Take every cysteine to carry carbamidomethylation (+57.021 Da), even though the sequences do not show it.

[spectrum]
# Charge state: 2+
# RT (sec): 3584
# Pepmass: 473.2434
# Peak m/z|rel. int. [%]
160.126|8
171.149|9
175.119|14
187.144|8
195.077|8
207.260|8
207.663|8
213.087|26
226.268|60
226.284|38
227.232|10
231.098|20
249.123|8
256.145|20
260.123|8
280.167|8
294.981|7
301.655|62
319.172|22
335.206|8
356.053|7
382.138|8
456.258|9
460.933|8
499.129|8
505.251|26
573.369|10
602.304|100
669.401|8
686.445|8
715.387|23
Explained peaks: y1 175.119, b2-H2O 213.087, b2 231.098, y5++ 301.655, y3 319.172, y4 505.251, y5 602.304, y6 715.387
Assignment: ETLPWGSR (very strong)
PTMs: none
Chemical formula: C42H64N12O13
Calculated mass: 944.4716 Da
Matched intensity: 51%
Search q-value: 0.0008
Observed mass: 944.472 Da
Residues whose order the peaks leave open: E1-T2, G6-S7

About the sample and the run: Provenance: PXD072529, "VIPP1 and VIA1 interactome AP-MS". The study's record names Synechocystis sp. PCC 6803 and Chlamydomonas reinhardtii. The digest was prepared with trypsin. Method used for fragmentation: HCD.